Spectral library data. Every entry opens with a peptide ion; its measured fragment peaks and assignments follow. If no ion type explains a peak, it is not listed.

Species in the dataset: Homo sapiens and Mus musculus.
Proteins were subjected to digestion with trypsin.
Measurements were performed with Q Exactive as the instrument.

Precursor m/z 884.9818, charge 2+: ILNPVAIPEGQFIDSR
(120.0807 0.09) (F immonium)
(169.1330 0.12) (internal-PV-CO)
(175.1184 0.05) (y1+)
(197.1279 0.14) (internal-PV)
(199.1798 0.18) (a2+)
(212.1025 0.05) (internal-NP)
(227.1747 0.20) (b2+)
(228.1338 0.06) (internal-LN)
(261.1579 0.02) (internal-FI)
(262.1502 0.30) (y2+)
(268.1648 0.34) (internal-PVA)
(311.1702 0.09) (internal-NPV)
(341.2171 0.14) (b3+)
(377.1770 0.02) (y3+)
(381.2486 0.17) (internal-PVAI)
(382.2080 0.16) (internal-NPVA)
(424.2530 0.02) (internal-LNPV)
(438.2692 0.02) (b4+)
(520.3148 0.03) (b5-NH3+)
(524.7563 0.04) (y9++)
(591.3490 0.07) (b6-NH3+)
(608.3721 0.11) (b6+)
(637.3270 0.02) (y5+)
(704.4329 0.02) (b7-NH3+)
(721.4537 0.03) (b7+)
(822.4089 0.08) (y7+)
(1030.4922 0.03) (y9-H2O+)
(1031.4854 0.03) (y9-NH3+)
(1048.5033 1.00) (y9+)
(1161.5875 0.15) (y10+)
(1232.6241 0.18) (y11+)
(1331.7019 0.03) (y12+)
(1428.7454 0.14) (y13+)
Probability: 0.99